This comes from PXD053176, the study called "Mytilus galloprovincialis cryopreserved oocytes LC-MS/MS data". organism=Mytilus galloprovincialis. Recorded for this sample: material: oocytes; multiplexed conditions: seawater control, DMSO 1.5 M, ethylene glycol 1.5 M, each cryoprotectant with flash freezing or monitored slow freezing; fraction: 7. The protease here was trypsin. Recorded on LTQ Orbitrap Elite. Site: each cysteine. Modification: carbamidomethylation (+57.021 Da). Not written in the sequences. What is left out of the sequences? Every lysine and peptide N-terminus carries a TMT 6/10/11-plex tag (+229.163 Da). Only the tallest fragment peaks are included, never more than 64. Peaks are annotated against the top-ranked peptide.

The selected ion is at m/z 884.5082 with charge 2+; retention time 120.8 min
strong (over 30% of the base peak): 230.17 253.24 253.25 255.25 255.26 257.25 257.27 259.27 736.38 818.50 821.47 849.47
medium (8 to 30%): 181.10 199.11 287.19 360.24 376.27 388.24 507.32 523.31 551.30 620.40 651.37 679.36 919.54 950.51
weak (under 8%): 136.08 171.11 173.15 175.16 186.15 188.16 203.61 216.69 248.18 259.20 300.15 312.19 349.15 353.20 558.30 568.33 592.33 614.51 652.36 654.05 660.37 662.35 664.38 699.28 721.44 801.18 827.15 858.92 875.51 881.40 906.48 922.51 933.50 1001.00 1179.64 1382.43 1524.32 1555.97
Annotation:
* 136.08 = imm Y
* 230.17 = tag ion
* 259.20 = a1+
* 287.19 = b1+
* 300.15 = int TPT
* 312.19 = int LTP
* 349.15 = int YQG
* 360.24 = a2+
* 376.27 = y1+
* 388.24 = b2+
* 507.32 = y2+
* 523.31 = a3+
* 551.30 = b3+
* 620.40 = y3+
* 651.37 = a4+
* 679.36 = b4+
* 721.44 = y4+
* 736.38 = b5+
* 818.50 = y5+
* 821.47 = a6+
* 849.47 = b6+
* 922.51 = a7+
* 950.51 = b7+
Peptide matches:
#1 GTYQGLTPTIMK (almost certain, 99%)
Modified residues: only the fixed ones
Theoretical neutral mass: 1767.0006 Da
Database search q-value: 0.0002
Protein match: Citrate transport protein (MGAL_10B017470, A0A8B6GQ82)
Residues: 188-199
Neutral mass: 1767.002 Da
Order not shown by the fragments: none